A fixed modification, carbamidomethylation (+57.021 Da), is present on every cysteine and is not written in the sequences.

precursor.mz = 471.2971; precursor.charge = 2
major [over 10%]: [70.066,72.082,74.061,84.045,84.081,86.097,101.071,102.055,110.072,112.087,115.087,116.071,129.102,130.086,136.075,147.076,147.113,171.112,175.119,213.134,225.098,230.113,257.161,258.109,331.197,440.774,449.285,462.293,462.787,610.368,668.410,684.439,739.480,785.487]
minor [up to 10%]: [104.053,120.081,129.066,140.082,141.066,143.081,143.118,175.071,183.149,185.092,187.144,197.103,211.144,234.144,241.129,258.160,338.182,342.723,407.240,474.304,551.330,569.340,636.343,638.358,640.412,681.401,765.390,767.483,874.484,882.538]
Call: RTPITVVR (99%)
Formula: C41H76N14O11
Calculated mass: 940.5818 Da
Mass error: -2.3 ppm
Bond coverage: 6 of 7
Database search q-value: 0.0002
Species: Mus musculus
Neutral mass: 940.580 Da
Order not fixed by the main ion series: P3-I4
Peak identities: y(1) (175.119), y(4) (474.304), y(6) (684.439), y(6)++ (342.723), y(7) (785.487), b(5) (569.340), b(6) (668.410), b(7) (767.483), y(2)-NH3 (257.161), b(2)-NH3 (241.129), b(3)-NH3 (338.182), b(5)-H2O (551.330), a(6) (640.412), a(7) (739.480), p-H2O++ (462.293), p-NH3++ (462.787), internal PI-CO (183.149), internal PI (211.144), P immonium (70.066), V immonium (72.082), T immonium (74.061), L/I immonium (86.097), R-NH3 immonium (112.087)

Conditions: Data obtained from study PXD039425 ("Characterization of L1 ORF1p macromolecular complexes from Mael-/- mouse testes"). Material from Mus musculus was analysed. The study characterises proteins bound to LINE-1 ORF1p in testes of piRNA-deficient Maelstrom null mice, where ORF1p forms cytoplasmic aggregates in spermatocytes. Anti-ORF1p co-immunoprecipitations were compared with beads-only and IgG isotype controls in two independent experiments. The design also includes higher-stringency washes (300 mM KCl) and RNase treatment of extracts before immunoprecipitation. Conditions of this sample: strain: C57BL/6; material: testis extract; genotype: Mael knockout; time: 3 months of age; treatment: anti-ORF1p immunoprecipitation; rnase treatment: RNase A, T1 and I. Digestion was done with trypsin. Which instrument and fragmentation? Q Exactive and HCD.